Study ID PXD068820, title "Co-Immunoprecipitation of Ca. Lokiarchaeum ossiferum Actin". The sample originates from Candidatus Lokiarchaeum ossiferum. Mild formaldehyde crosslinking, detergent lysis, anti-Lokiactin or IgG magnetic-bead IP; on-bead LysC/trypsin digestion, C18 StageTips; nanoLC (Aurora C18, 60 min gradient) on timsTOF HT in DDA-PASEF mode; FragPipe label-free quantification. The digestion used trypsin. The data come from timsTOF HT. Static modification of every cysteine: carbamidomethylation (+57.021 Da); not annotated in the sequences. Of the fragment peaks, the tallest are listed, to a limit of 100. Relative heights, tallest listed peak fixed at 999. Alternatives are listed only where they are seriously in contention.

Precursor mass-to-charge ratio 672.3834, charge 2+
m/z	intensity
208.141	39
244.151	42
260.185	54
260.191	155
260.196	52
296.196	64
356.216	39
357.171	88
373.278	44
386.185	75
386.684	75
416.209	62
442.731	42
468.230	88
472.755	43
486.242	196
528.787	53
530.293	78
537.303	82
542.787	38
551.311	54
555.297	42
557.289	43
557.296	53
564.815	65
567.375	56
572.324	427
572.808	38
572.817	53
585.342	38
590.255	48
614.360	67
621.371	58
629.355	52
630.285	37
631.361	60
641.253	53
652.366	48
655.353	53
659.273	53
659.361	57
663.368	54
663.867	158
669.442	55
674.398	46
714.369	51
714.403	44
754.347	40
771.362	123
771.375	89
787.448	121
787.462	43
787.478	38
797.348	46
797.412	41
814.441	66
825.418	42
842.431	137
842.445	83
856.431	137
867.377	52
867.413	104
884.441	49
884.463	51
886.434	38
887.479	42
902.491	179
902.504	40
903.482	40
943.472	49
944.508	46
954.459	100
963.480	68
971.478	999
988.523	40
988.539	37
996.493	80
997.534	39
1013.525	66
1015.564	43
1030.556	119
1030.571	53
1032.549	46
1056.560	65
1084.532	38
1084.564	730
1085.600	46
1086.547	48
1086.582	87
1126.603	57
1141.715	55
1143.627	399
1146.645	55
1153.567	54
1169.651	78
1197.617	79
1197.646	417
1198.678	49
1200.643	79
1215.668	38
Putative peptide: SILQDREEILK (99%)
PTMs: none; Chemical formula: C58H102N16O20; Cleavages seen: 9 of 10; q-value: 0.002; Species: Candidatus Lokiarchaeum; Measured neutral mass: 1342.752 Da; Order not shown by the fragments: S1-I2
Peak assignments: 260.20 y2; 296.20 b3-H2O; 356.22 int. EIL; 373.28 y3; 486.24 b8^2+; 542.79 b9^2+; 557.30 b5; 572.32 y9^2+; 631.36 y5; 663.37 precursor-H2O^2+; 663.87 precursor-NH3^2+; 787.46 y6; 814.44 a7; 825.42 b7-NH3; 842.43 b7; 902.49 y7; 954.46 b8-NH3; 971.48 b8; 1013.53 y8-NH3; 1030.56 y8; 1056.56 a9; 1084.56 b9; 1126.60 y9-NH3; 1143.63 y9; 1169.65 a10; 1197.65 b10